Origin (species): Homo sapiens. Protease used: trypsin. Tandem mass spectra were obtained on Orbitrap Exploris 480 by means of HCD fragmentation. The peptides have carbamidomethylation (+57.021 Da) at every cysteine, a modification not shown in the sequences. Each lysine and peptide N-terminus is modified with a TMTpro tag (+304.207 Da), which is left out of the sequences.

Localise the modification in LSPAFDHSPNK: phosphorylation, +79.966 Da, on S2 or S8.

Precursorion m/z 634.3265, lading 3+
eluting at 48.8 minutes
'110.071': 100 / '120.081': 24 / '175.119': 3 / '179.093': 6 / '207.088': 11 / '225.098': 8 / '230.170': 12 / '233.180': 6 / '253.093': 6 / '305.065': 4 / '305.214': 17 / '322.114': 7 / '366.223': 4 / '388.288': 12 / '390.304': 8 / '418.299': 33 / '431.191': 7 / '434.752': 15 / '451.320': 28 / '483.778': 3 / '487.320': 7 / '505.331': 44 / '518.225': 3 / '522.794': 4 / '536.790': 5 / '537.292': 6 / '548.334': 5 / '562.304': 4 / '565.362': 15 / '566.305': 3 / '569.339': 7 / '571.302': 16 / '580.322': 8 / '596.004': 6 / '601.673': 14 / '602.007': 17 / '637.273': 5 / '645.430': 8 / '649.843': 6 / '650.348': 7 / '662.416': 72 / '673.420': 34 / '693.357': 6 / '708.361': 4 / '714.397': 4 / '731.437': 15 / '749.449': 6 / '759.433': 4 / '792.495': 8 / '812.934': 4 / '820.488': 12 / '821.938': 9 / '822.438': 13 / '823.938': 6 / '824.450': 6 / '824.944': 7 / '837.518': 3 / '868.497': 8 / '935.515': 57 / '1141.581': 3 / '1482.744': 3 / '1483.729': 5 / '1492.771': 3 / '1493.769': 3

The answer is S8, corresponding to LSPAFDHS(+79.97)PNK. On the basis of b2 at 505.331, b4 at 673.420 and b6 at 935.515, the site that fits is S8, not S2.

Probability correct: 90%
Matched peaks: 110.07 imm(H), 120.08 imm(F), 225.10 int DH-28, 253.09 int DH, 305.07 int HS(+79.97), 305.21 tag ion, 366.22 y4-98^2, 390.30 a1, 418.30 b1, 431.19 int PAFD, 434.75 y5-98^2, 451.32 y1, 487.32 b2-18, 505.33 b2, 536.79 b7^2, 537.29 b7^2 isotope, 548.33 y2-17, 565.36 y2, 571.30 b8-98^2, 601.67 parent-98^3, 602.01 parent-98^3 isotope, 649.84 y9-98^2, 650.35 y9-98^2 isotope, 662.42 y3, 673.42 b4, 693.36 y10-98^2, 731.44 y4-98, 792.50 a5, 820.49 b5, 868.50 y5-98, 935.52 b6